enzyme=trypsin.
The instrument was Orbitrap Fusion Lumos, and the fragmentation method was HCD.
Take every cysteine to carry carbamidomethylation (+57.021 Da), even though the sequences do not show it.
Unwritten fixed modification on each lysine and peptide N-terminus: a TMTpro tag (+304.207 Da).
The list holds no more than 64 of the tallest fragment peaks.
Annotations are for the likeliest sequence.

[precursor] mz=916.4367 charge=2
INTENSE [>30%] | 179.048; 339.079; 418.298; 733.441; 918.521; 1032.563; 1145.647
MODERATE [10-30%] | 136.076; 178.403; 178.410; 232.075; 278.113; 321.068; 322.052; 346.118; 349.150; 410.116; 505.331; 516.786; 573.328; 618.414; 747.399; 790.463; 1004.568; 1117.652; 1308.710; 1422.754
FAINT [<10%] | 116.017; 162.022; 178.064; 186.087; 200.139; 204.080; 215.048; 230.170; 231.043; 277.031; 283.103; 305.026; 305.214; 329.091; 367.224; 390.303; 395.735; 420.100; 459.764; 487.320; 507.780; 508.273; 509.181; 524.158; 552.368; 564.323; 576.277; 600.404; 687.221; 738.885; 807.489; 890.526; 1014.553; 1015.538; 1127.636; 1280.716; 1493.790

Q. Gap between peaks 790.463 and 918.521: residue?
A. Gap 128.058: glutamine (Q), residue mass 128.059.

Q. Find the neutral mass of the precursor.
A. 1830.859 Da. Working: subtract the proton mass 1.00728 from the m/z, then multiply by 2.

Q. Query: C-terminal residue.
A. Cysteine, i.e. C.

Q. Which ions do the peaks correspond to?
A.
b7 1032.56
y2 339.08
b4 733.44
b8 1145.65
b6 918.52
y1 179.05
b1 418.30
b3 618.41
YNA internal 349.15
b2 505.33
y2-H2O 321.07
b9 1308.71
b5 790.46
y3 410.12
a8 1117.65
imm(Y) 136.08
AC internal 232.08
b10 1422.75
YN internal 278.11
NAC internal 346.12
a7 1004.57
a6 890.53
GQ internal 186.09
b7-H2O 1014.55
b11 1493.79
b7-NH3 1015.54
b3-H2O 600.40
a1 390.30
a9 1280.72
b8-H2O 1127.64
y4 524.16
cleaved tag 305.21
b2-H2O 487.32
AC-CO internal 204.08
y5 687.22
YNAC internal 509.18

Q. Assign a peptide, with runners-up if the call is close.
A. LSLDGQNIYNACC 99%

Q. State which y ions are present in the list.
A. y1, y2, y3, y4 and y5.

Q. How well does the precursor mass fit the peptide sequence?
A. With a calculated m/z of 916.4355, the error comes to +1.3 ppm.

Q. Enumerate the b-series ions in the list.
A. b1, b2, b3, b4, b5, b6, b7, b8, b9, b10 and b11.